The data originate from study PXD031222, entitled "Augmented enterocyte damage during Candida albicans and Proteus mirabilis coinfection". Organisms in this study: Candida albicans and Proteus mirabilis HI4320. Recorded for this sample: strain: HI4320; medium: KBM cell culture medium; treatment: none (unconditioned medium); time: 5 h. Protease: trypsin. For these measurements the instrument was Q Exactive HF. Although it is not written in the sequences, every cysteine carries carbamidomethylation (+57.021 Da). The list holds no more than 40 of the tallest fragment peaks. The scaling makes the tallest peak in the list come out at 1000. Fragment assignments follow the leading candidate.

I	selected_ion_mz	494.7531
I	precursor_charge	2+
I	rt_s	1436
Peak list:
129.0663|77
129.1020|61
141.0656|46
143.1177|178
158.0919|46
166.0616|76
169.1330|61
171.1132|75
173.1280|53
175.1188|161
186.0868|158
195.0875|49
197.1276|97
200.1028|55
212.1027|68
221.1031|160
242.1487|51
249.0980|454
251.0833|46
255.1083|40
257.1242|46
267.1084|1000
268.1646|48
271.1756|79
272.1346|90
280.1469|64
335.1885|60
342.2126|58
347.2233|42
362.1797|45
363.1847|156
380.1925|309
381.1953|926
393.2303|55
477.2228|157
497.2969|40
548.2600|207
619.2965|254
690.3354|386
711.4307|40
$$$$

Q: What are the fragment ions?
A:
| m/z | ion |
|---|---|
| 175.1188 | y1 |
| 477.2228 | y4 |
| 548.2600 | y5 |
| 619.2965 | y6 |
| 690.3354 | y7 |
| 129.0663 | b2 |
| 186.0868 | b3 |
| 272.1346 | y2-NH3 |
| 158.0919 | a3 |
| 200.1028 | int. AAG |
| 242.1487 | int. AGL |

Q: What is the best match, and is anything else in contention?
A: GAGLAAAGMNR
Est. probability: 0.99
Close rivals: none found

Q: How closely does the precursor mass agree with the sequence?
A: The m/z should be 494.7533 in theory, so the error is -0.4 ppm.

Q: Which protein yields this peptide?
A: Uridylate kinase (pyrH, B4F2D1, Proteus mirabilis), residues 63 to 73.